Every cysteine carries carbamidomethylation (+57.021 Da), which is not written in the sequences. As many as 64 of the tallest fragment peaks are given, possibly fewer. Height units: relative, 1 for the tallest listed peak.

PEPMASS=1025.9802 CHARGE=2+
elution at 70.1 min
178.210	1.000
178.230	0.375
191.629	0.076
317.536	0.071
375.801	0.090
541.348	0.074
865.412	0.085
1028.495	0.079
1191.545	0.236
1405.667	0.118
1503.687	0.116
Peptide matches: {"AAEEFVNVYYTTMDK(+114.04)R": "possible"}
Peak annotations:
ion	m/z
y8	1191.545
y6	865.412
y7	1028.495

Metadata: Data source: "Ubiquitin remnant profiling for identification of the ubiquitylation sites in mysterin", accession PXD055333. The sample was obtained from Homo sapiens. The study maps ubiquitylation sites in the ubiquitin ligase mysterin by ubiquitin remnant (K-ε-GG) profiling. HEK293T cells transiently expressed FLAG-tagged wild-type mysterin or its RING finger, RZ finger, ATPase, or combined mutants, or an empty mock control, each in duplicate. The sample: strain: HEK293T; material: cells; genotype: mysterin wild type overexpression; extract: K-ε-GG ubiquitin remnant peptide enrichment. Protein cleavage by trypsin. Acquisition: HCD on Orbitrap Fusion Lumos.